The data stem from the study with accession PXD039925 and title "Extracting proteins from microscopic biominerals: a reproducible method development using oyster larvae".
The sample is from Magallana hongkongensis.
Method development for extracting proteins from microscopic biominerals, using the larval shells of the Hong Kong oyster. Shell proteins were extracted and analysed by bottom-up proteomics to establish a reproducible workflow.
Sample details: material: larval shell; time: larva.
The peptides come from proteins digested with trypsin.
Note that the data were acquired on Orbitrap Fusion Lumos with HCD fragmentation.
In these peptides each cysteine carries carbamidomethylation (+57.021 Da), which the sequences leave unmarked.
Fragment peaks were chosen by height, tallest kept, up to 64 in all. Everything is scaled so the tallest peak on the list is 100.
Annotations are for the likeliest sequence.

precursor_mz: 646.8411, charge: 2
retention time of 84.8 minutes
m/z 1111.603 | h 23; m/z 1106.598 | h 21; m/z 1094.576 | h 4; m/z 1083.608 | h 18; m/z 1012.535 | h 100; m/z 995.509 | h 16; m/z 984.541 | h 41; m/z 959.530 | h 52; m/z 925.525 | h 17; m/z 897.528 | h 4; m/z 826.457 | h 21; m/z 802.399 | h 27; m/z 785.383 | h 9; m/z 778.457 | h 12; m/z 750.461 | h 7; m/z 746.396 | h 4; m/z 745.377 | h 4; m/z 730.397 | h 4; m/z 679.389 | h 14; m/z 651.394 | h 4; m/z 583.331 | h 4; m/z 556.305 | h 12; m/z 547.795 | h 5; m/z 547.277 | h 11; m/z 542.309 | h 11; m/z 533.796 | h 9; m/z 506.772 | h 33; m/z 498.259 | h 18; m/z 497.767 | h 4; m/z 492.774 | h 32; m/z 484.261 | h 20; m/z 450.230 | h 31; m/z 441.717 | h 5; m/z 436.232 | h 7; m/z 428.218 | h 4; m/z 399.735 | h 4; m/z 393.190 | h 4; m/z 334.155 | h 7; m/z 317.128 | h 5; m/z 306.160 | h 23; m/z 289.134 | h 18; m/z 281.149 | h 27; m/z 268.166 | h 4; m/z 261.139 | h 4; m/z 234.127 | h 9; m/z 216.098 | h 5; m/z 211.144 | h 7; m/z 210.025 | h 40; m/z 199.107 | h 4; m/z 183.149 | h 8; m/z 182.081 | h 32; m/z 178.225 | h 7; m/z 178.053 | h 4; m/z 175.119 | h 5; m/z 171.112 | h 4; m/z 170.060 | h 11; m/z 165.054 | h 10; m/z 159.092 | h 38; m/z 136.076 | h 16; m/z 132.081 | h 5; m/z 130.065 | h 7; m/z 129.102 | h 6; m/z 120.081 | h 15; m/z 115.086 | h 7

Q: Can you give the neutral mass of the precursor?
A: Applying (m/z − 1.00728) × 2 yields 1291.668 Da.

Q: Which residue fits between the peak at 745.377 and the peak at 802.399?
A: Subtraction gives 57.022, which matches the residue mass of glycine (G) (57.021).

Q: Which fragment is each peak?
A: [(1012.535, "b9"), (959.530, "y9"), (984.541, "a9"), (159.092, "immonium W"), (506.772, "b9++"), (182.081, "y1"), (450.230, "b8++"), (281.149, "y2"), (802.399, "b7"), (1111.603, "b10"), (306.160, "a2"), (1106.598, "y10"), (498.259, "b9-NH3++"), (1083.608, "a10"), (995.509, "b9-NH3"), (136.076, "immonium Y"), (120.081, "immonium F"), (556.305, "b10++"), (547.277, "b4"), (183.149, "int PL-CO"), (211.144, "int PL"), (334.155, "b2"), (547.795, "b10-NH3++"), (441.717, "b8-NH3++"), (393.190, "b7-NH3++"), (497.767, "b9-H2O++"), (745.377, "b6"), (199.107, "int PT"), (1094.576, "b10-NH3"), (268.166, "int GPL"), (171.112, "int PT-CO")]

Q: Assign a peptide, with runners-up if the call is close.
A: WFGRPTGPLVY [very strong]

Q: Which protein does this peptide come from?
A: Uncharacterized protein (A0A8W8KRY8, Magallana gigas), residues 244 to 254 (not unique: other genes encoding it, 1).

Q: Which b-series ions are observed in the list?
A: b2, b4, b6, b7, b8, b9 and b10.